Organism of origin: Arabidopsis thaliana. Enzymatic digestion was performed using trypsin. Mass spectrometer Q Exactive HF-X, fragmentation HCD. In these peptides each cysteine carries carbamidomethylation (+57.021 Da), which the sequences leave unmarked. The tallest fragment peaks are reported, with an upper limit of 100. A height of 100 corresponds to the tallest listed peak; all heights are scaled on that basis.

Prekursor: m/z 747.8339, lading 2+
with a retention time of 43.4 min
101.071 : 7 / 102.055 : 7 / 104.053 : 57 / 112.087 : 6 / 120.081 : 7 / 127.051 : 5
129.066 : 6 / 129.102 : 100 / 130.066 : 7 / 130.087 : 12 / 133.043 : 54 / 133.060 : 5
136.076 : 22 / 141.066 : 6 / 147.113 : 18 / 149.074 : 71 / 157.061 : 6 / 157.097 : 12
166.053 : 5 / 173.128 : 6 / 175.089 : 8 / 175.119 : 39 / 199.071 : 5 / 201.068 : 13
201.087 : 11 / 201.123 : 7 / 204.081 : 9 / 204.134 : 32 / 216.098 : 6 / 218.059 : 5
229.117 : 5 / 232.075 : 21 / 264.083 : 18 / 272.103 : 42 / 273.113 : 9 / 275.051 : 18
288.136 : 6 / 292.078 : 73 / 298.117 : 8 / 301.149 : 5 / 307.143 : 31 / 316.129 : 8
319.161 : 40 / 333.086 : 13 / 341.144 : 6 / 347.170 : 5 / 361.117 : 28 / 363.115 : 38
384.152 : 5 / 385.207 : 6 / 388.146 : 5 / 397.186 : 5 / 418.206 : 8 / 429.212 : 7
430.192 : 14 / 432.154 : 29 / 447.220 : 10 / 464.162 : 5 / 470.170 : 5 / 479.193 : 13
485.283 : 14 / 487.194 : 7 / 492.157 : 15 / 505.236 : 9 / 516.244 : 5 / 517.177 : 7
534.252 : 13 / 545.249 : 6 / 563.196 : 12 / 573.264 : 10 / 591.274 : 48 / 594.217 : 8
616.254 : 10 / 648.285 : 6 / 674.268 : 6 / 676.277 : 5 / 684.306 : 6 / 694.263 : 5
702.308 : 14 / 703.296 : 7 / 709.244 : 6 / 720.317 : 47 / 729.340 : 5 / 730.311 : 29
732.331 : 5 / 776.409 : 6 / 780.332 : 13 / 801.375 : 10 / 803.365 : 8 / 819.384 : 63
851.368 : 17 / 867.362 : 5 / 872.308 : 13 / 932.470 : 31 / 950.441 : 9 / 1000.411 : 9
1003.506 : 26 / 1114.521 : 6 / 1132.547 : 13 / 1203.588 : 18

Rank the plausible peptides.
1. MCAEAIVEGSQN(+0.98)GK: 99%

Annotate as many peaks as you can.
immonium Q	101.071
immonium E	102.055
immonium M	104.053
y1-H2O	129.102
y1-NH3	130.087
immonium C(cam)	133.043
y1	147.113
internal AE	201.087
internal VE-CO	201.123
internal CA-CO	204.081
y2	204.134
internal SQ	216.098
internal VE	229.117
internal CA	232.075
a2	264.083
b2	292.078
y3-H2O	301.149
y3	319.161
internal CAE	361.117
b3	363.115
internal AEAI	385.207
internal GSQN(+0.98)	388.146
y4-H2O	429.212
y4-NH3	430.192
internal CAEA	432.154
y4	447.220
a4	464.162
b4	492.157
y5-H2O	516.244
y5	534.252
b5	563.196
y6-H2O	573.264
y6	591.274
a6	648.285
b6	676.277
y7-H2O	702.308
y7-NH3	703.296
y7	720.317
y8-H2O	801.375
y8	819.384
y9	932.470
y10	1003.506
y11	1132.547
y12	1203.588

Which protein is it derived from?
Geranylgeranyl diphosphate reductase, chloroplastic (CHLP, Q9CA67), residues 355 to 368.

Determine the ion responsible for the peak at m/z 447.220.
m/z 447.220, ion y4, the last 4 residues (QNGK), charge 1+.